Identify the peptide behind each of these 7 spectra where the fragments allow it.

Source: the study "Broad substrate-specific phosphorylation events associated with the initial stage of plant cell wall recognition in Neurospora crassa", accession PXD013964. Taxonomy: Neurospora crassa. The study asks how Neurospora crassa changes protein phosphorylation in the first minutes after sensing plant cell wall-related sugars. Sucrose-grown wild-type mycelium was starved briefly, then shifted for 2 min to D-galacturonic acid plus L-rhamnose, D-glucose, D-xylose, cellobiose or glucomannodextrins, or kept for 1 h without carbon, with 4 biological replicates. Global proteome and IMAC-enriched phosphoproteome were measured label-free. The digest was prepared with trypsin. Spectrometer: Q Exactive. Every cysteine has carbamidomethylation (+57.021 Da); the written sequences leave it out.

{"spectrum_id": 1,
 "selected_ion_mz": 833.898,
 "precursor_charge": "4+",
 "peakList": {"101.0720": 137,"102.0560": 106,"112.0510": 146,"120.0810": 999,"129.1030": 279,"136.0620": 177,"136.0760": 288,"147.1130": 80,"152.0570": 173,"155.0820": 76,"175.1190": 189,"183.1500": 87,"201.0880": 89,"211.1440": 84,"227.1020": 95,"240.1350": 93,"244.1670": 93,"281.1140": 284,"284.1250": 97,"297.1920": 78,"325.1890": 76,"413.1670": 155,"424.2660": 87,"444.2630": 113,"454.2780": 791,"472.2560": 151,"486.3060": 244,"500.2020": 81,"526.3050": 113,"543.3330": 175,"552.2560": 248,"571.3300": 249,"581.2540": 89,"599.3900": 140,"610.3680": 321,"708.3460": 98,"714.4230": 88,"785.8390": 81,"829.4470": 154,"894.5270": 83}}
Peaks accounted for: imm(F) 120.0810, y4-H3PO4 454.2780, y6-H3PO4 610.3680, b6 571.3300, y4 552.2560, y1 175.1190, a6 543.3330, internal PGEE 413.1670, b5 472.2560, imm(Q) 101.0720, a5 444.2630, imm(E) 102.0560, y6 708.3460, internal PGE 284.1250, internal PL-CO 183.1500, internal PL 211.1440, y9-H3PO4 894.5270, internal PGEES 500.2020, internal GP 155.0820, internal GGPL 325.1890
Interpretation: FGGPLVPGEESVVN(deam)GAGGQEGSNGAAGNLGVPIS(ph)R via the M+1 peak
Conf.: 20%
Other contenders: FGGPLVPGEESVVNGAGGQEGSN(deam)GAAGNLGVPIS(ph)R via the M+1 peak, probability 20%; FGGPLVPGEESVVNGAGGQEGSNGAAGNLGVPIS(ph)R via the M+2 peak, probability 15%

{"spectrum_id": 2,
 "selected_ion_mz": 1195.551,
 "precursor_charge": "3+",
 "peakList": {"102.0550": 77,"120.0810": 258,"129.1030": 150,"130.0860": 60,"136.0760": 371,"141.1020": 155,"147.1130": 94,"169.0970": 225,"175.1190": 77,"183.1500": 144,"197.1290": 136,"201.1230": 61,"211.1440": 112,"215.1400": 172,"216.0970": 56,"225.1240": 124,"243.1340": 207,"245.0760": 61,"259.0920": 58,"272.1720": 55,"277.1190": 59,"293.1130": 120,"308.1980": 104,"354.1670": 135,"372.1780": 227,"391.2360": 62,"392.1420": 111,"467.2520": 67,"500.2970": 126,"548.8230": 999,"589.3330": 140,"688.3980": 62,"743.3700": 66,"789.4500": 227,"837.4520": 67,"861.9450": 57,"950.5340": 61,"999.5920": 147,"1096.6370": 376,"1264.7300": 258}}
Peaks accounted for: y10++ 548.8230, y10 1096.6370, imm(Y) 136.0760, y12 1264.7300, imm(F) 120.0810, y7 789.4500, b3 372.1780, internal PA 169.0970, b2 243.1340, a2 215.1400, internal PA-CO 141.1020, y1-H2O 129.1030, y9 999.5920, internal PI-CO 183.1500, y5 589.3330, b3-H2O 354.1670, y9++ 500.2970, b2-H2O 225.1240, internal PI 211.1440, internal PPI 308.1980, y1 147.1130, a1 102.0550, b4-H2O 467.2520, y6 688.3980, internal LS 201.1230, internal ED 245.0760, y1-NH3 130.0860, internal Q(deam)F 277.1190, internal EE 259.0920, internal NT 216.0970
Interpretation: EIEIEEGELSEGQ(deam)FEDLY(ph)EPAPPITVNTNIK
Conf.: 40%
Other contenders: EIEIEEGELS(ph)EGQFEDLYEPAPPITVNTNIK via the M+1 peak, probability 25%; EIEIEEGELSEGQFEDLY(ph)EPAPPITVNTNIK via the M+1 peak, probability 25%

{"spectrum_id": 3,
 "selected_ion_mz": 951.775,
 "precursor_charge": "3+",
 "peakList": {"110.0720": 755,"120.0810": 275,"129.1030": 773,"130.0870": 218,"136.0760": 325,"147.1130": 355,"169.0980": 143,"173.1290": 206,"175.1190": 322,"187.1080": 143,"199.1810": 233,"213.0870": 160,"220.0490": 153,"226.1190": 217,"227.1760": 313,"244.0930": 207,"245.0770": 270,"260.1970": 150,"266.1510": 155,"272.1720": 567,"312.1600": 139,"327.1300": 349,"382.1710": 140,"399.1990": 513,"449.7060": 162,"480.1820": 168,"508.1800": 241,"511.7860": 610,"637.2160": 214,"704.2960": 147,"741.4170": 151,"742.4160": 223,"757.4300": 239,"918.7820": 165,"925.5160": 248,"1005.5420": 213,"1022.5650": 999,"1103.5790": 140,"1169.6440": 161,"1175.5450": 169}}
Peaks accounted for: y10 1022.5650, imm(H) 110.0720, y10++ 511.7860, b5-H3PO4 399.1990, y1 175.1190, imm(F) 120.0810, y9 925.5160, y7 757.4300, y10-NH3 1005.5420, y11 1169.6440, internal PPA 266.1510
Interpretation: SGKGS(ph)PPSSVS(ph)PVSMHFPPAPTTPVSR via the M+2 peak
Conf.: 20%
Other contenders: S(ph)GKGSPPSSVS(ph)PVSMHFPPAPTTPVSR via the M+2 peak, probability 10%; SGKGS(ph)PPSSVSPVS(ph)MHFPPAPTTPVSR via the M+2 peak, probability 5%

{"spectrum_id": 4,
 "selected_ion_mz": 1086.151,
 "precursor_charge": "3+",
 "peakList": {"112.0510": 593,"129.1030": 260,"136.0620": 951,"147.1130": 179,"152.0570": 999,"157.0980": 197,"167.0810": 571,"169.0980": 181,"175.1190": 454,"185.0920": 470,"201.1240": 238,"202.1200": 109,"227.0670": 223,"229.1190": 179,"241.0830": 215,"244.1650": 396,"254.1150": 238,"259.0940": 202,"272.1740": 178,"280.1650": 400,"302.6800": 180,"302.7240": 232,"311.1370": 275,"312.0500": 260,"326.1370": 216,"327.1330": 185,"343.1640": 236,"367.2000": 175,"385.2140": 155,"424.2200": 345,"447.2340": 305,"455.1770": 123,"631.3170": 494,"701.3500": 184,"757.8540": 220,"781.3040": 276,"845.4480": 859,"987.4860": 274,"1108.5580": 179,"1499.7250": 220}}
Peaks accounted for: y8 845.4480, y1 175.1190, b5-H2O 424.2200, y4 447.2340, b4-H2O 311.1370
Interpretation: GSPSLSTSQPSSAISPLS(ph)PSGHTS(ph)PSTLSANR via the M+1 peak
Conf.: 15%
Other contenders: GSPSLSTSQPSSAIS(ph)PLSPSGHTS(ph)PSTLSANR via the M+1 peak, probability 5%; GSPSLSTSQPSSAISPLSPS(ph)GHTS(ph)PSTLSANR via the M+1 peak, probability 5%

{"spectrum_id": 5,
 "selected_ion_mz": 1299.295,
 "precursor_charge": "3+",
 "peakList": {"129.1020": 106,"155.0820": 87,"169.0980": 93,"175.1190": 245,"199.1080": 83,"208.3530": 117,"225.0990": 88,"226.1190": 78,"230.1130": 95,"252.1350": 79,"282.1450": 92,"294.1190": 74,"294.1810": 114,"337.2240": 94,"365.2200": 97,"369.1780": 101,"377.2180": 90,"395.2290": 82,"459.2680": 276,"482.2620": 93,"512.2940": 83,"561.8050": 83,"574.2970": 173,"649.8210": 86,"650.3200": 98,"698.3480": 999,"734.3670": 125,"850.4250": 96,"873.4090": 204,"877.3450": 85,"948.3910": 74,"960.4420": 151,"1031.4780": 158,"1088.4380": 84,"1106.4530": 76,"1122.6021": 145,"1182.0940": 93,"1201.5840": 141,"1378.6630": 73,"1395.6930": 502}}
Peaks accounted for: y14++ 698.3480, y14 1395.6930, y4 459.2680, y1 175.1190, y8 873.4090, y5 574.2970, y10 1031.4780, y9 960.4420, y12 1201.5840, internal PPV 294.1810, y13++ 13C 650.3200, internal PPGI 365.2200, internal ASA 230.1130, internal PPVTS 482.2620, internal AP 169.0980, internal SPP 282.1450, b2 225.0990, internal PG 155.0820, y13++ 649.8210, b8 877.3450, b11-H2O 1088.4380, internal PT 199.1080, internal PPVT 395.2290, internal PPG 252.1350, b11 1106.4530, b3-H3PO4 294.1190, b9 948.3910, y14-NH3 1378.6630
Interpretation: SHS(ph)LTDGVASAPLESPPVTSPTTSVPPGIASPSDDNGIR via the M+2 peak
Conf.: 70%
Other contenders: SHSLT(ph)DGVASAPLESPPVTSPTTSVPPGIASPSDDNGIR via the M+2 peak, probability 15%

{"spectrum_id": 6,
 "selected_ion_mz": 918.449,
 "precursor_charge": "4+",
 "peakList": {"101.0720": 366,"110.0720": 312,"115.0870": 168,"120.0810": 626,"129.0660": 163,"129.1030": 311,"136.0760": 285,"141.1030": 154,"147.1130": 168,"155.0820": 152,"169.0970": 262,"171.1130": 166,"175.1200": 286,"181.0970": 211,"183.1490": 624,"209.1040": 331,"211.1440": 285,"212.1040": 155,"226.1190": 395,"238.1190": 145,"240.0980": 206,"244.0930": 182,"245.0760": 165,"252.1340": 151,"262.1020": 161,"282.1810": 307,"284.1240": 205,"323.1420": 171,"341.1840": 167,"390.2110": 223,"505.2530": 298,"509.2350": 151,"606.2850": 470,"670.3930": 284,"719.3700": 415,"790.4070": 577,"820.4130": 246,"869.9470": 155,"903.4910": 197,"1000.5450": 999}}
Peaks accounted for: y10 1000.5450, imm(F) 120.0810, internal PL-CO 183.1490, y8 790.4070, y6 606.2850, y7 719.3700, internal PQ 226.1190, imm(Q) 101.0720, b2 209.1040, imm(H) 110.0720, internal PIA 282.1810, b5-H3PO4 505.2530, y1 175.1200, internal PL 211.1440, internal AP 169.0970, b8-H3PO4 820.4130, y4 390.2110, y9 903.4910, internal PTAA 341.1840, internal AP-CO 141.1030
Interpretation: AHNLS(ph)PFAPQPSRVS(ph)PLPTAALEQPIALSETGGR via the M+1 peak
Conf.: 70%
Other contenders: AHNLS(ph)PFAPQPS(ph)RVSPLPTAALEQPIALSETGGR via the M+1 peak, probability 15%; AHNLS(ph)PFAPQPSRVSPLPT(ph)AALEQPIALSETGGR via the M+1 peak, probability 5%

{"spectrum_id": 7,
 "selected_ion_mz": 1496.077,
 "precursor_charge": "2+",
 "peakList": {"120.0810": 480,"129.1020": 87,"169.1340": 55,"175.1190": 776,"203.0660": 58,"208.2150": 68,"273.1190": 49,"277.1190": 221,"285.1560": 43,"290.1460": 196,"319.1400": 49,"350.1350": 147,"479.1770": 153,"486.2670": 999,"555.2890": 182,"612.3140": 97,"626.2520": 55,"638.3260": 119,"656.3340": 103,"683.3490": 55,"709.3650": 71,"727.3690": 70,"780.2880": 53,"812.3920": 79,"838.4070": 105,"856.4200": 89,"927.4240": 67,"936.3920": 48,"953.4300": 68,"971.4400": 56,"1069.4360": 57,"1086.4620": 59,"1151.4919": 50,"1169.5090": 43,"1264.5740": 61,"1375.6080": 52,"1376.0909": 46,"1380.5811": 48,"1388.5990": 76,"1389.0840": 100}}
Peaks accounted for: y4 486.2670, y1 175.1190, imm(F) 120.0810, internal FE 277.1190, y2 290.1460, y5-H3PO4 555.2890, b4 479.1770, b3 350.1350, y6-H3PO4 656.3340, y8-H3PO4 856.4200, y7-H3PO4 727.3690, y10-H3PO4 1086.4620, b2 203.0660, y9-H3PO4 971.4400, b5 626.2520, b7-NH3 780.2880, internal FNG 319.1400, y2-NH3 273.1190, internal NGL 285.1560
Interpretation: SDFEFNGLDDDKELT(ph)DDEATS(ph)PVDR via the M+1 peak
Conf.: 80%
Other contenders: SDFEFN(deam)GLDDDKELT(ph)DDEATS(ph)PVDR, probability 15%